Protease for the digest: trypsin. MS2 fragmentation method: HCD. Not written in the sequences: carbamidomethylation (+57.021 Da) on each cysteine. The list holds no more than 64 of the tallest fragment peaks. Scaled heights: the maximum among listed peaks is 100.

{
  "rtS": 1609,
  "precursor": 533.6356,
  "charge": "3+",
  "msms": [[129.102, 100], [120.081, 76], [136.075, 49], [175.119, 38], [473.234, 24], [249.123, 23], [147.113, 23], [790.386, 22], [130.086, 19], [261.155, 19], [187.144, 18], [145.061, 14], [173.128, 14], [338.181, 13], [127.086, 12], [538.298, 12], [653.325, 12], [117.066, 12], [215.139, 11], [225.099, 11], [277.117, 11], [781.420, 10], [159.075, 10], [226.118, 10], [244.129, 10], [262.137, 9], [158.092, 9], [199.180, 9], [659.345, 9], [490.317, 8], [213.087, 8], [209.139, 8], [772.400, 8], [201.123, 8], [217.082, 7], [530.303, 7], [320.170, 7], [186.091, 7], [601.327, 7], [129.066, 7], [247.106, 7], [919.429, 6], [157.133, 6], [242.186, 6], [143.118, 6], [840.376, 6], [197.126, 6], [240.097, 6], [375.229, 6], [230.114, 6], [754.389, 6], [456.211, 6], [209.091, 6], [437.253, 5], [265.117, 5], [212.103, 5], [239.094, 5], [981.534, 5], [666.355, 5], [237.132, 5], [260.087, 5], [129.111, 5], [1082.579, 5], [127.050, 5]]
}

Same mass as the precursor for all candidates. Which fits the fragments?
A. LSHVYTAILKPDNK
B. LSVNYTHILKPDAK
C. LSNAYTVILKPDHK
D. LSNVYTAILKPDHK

Best fit: A
Counting the matched b and y ions gives 8 for A, 2 for B, 2 for C and 2 for D.

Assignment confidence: confident, 99%
Explained peaks: 147.113 (y1+), 261.155 (y2+), 473.234 (y4+), 601.327 (y5+), 201.123 (b2+), 338.181 (b3+), 437.253 (b4+), 772.400 (b7+), 129.102 (y1-H2O+), 130.086 (y1-NH3+), 244.129 (y2-NH3+), 456.211 (y4-NH3+), 320.170 (b3-H2O+), 754.389 (b7-H2O+), 173.128 (a2+), 136.075 (Imm-Y)
Probably co-isolated: SGDEQTSLKDYVTR/3 at m/z 533.59, with 145.061 (b2+), 175.119 (y1+), 260.087 (b3+), 538.298 (y4+), 653.325 (y5+), 781.420 (y6+), 981.534 (y8+), 1082.579 (y9+)